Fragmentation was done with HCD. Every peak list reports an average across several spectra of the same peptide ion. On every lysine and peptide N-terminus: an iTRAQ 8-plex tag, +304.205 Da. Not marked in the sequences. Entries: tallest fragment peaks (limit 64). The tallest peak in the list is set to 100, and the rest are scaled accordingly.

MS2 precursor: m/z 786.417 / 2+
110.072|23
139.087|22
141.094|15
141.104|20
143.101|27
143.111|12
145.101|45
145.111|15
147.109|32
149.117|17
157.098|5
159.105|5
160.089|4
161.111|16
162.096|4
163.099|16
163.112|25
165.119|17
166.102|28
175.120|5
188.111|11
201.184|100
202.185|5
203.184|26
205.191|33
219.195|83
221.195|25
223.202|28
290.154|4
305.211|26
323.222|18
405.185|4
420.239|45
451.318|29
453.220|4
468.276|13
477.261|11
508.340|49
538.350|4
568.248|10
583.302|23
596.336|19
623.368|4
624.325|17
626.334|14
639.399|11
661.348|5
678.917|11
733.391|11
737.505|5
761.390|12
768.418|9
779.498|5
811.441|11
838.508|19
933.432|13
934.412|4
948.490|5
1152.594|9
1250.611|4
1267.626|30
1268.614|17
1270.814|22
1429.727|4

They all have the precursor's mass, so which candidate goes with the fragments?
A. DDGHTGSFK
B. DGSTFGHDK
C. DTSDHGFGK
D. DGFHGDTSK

The answer is D. Matched ions (b and y): 3 for A, 4 for B, 4 for C and 11 for D.

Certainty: very strong
Ion assignments:
451.318	y1+
538.350	y2+
639.399	y3+
811.441	y5+
948.490	y6+
1152.594	y8+
420.239	b1+
477.261	b2+
624.325	b3+
761.390	b4+
933.432	b6+
596.336	a3+
733.391	a4+
110.072	imm(H)
305.211	cleaved tag